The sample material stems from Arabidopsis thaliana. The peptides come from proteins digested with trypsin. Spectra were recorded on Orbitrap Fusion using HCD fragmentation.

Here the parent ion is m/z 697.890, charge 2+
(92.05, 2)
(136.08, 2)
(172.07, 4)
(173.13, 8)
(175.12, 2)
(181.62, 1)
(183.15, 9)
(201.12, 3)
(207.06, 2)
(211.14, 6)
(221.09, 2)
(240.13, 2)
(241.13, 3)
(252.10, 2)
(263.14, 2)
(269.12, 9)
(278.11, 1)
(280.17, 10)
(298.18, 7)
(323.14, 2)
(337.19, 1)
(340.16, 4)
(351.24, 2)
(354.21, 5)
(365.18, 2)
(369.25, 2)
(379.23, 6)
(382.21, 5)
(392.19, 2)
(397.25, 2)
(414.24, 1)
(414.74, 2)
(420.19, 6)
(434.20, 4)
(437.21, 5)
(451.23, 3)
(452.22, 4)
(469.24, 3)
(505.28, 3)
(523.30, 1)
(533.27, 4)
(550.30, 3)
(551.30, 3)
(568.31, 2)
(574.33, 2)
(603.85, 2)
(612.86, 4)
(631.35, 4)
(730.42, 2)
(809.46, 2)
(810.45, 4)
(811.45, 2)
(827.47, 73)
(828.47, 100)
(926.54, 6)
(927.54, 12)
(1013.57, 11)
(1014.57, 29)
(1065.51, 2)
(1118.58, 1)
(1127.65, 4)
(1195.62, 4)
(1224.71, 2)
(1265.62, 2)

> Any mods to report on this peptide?
No reportable modification.

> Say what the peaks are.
{"b2": 172.07, "y1": 175.12, "a3": 241.13, "b3-NH3": 252.10, "b3": 269.12, "int PLS-H2O": 280.17, "int PLS": 298.18, "a4": 354.21, "b4-NH3": 365.18, "b4": 382.21, "int PLSV": 397.25, "y9^2": 414.24, "b5-H2O": 451.23, "b5": 469.24, "b6-H2O": 550.30, "b6": 568.31, "y6": 574.33, "y7": 631.35, "y8": 730.42, "y9-H2O": 809.46, "y9": 827.47, "y10": 926.54, "y11": 1013.57}

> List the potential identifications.
GNPLSVPVGGATLGR
Reliability: 99%
Could also be: none

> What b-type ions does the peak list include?
b2, b3, b4, b5 and b6.